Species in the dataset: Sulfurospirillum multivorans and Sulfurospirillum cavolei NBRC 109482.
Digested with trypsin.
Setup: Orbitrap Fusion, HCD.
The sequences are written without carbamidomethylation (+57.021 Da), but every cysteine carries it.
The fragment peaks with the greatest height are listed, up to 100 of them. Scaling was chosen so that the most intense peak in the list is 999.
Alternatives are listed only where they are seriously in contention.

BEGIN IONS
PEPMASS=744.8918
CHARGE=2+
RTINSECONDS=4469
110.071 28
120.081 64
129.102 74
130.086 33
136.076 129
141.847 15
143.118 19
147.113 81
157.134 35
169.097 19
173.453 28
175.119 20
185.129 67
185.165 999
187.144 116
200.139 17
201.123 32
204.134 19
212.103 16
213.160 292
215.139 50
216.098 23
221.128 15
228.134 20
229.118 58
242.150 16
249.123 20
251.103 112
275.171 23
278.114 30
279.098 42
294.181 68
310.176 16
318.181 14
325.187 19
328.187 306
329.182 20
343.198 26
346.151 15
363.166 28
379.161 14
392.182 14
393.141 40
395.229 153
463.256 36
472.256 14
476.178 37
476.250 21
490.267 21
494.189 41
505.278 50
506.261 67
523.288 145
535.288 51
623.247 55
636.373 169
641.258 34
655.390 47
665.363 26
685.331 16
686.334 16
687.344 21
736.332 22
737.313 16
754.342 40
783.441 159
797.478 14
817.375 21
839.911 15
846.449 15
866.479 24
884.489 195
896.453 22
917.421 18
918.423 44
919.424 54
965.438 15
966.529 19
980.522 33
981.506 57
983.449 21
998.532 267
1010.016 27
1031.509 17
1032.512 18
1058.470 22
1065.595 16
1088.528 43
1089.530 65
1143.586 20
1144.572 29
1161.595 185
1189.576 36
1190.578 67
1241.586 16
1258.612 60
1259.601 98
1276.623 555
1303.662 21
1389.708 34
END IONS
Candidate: VIDYNTFLQTFK
P(correct): 99%
Elemental formula: C71H105N15O20
Monoisotopic mass: 1487.7660 Da
Share of listed intensity explained: 76%
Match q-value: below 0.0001
Taxon: Sulfurospirillum multivorans
Measured neutral mass: 1487.769 Da
Residues whose order the peaks leave open: none
Labelled peaks: a2 185.165, y10 1276.623, b3 328.187, b2 213.160, y8 998.532, y7 884.489, y9 1161.595, y5 636.373, y6 783.441, y3 395.229, y4 523.288, imm(Y) 136.076, internal-DY-CO 251.103, y10-NH3 1259.601, y1 147.113, y1-H2O 129.102, y2 294.181, y4-NH3 506.261, imm(F) 120.081, y10-H2O 1258.612, internal-ID 229.118, y8-NH3 981.506, y4-H2O 505.278, internal-DY 279.098, internal-DYNT 494.189, internal-DYN 393.141, y11 1389.708, y8-H2O 980.522, y1-NH3 130.086, internal-ID-CO 201.123, internal-YN 278.114, y9-NH3 1144.572, internal-NTF 363.166, internal-LQT 343.198, y7-H2O 866.479, internal-NT 216.098, internal-TFLQ 490.267, internal-NTFL 476.250, internal-TF 249.123, y9-H2O 1143.586, internal-LQT-H2O 325.187, internal-LQ 242.150, b3-H2O 310.176, internal-TF-CO 221.128, internal-IDY 392.182, internal-YNT 379.161